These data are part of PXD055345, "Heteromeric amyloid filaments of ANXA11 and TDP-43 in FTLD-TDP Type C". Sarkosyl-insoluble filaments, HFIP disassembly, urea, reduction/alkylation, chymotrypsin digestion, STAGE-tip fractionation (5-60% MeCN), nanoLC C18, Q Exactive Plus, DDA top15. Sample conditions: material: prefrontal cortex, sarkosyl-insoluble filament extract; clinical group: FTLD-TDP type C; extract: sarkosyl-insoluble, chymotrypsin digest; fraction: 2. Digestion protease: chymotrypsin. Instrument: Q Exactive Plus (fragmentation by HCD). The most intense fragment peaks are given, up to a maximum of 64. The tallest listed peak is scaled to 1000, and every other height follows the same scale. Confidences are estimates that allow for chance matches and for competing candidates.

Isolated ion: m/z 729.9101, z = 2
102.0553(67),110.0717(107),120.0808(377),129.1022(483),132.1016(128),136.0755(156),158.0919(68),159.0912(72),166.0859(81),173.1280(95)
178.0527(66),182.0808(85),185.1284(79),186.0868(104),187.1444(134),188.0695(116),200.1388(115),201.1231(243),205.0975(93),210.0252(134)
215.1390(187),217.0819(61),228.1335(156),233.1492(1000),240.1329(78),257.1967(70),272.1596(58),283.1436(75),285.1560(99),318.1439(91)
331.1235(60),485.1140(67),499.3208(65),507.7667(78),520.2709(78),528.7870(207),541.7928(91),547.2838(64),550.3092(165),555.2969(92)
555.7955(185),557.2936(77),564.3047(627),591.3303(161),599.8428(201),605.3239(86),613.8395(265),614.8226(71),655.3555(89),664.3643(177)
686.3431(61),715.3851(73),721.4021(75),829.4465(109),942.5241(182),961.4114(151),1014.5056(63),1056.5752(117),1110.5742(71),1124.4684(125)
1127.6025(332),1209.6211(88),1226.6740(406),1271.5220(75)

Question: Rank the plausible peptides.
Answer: KKELSENINAVTL
Probability correct: 99%

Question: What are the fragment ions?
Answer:
ion	m/z
y1	132.1016
y2	233.1492
b2	257.1967
b4	499.3208
b7	829.4465
b8	942.5241
b9	1056.5752
b9^2	528.7870
b10	1127.6025
b10^2	564.3047
b11	1226.6740
b11^2	613.8395
b12^2	664.3643
y2-H2O	215.1390
b9-NH3^2	520.2709
b10-NH3	1110.5742
b10-H2O^2	555.2969
b10-NH3^2	555.7955
b11-NH3^2	605.3239
b12-H2O^2	655.3555
parent-NH3^2	721.4021
internal NA-CO	158.0919
internal LS-CO	173.1280
internal NA	186.0868
internal NI-CO	200.1388
internal LS	201.1231
internal SE	217.0819
internal NI	228.1335
internal AVT	272.1596
internal NAV	285.1560
internal SEN	331.1235
Imm-E	102.0553

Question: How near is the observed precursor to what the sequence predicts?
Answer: Taking 729.9118 as the calculated m/z, the error equals -2.3 ppm.

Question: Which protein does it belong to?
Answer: Golgin subfamily A member 4 (GOLGA4, Q13439), residues 1345 to 1357.

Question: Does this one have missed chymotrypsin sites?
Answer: 1, C-terminal to L4.

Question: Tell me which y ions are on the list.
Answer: y1 and y2.